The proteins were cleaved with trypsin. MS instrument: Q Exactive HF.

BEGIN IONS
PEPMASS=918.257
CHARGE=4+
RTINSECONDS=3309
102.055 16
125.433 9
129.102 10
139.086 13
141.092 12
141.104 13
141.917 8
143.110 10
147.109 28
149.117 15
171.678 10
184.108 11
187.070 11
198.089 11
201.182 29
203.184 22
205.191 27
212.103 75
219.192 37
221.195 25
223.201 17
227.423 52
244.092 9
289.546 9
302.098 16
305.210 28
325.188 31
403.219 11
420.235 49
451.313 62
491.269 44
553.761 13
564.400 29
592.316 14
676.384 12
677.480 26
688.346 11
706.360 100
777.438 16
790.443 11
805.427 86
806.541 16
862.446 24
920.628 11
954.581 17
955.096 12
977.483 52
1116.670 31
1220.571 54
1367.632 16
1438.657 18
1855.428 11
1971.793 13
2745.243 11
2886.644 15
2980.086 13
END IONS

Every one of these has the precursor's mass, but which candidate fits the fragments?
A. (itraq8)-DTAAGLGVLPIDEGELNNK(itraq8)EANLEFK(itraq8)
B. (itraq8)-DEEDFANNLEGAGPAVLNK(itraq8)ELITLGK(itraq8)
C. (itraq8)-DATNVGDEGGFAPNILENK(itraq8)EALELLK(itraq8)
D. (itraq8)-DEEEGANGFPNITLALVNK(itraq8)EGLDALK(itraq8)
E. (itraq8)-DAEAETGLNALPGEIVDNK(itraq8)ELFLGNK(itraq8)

Choice C, (itraq8)-DATNVGDEGGFAPNILENK(itraq8)EALELLK(itraq8). The number of matched b and y ions is 3 for A, 2 for B, 16 for C, 3 for D and 3 for E.

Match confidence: 0.99
Ion assignments: 451.313 (y(1) +K(itraq8)), 564.400 (y(2) +L), 677.480 (y(3) +L), 806.541 (y(4) +E), 954.581 (y(11)²⁺), 1116.670 (y(14)²⁺ +PNI), 420.235 (b(1) +(itraq8)-D), 491.269 (b(2) +A), 592.316 (b(3) +T), 706.360 (b(4) +N), 805.427 (b(5) +V), 862.446 (b(6) +G), 977.483 (b(7) +D), 1220.571 (b(10) +EGG), 1367.632 (b(11) +F), 1438.657 (b(12) +A), 688.346 (b(4)-H2O), 777.438 (a(5)), 184.108 (PN-CO internal), 187.070 (EG internal), 212.103 (PN internal), 244.092 (EN internal), 302.098 (GDE internal), 676.384 (ENK(itraq8) internal), 102.055 (imm(E)), 305.210 (intact tag)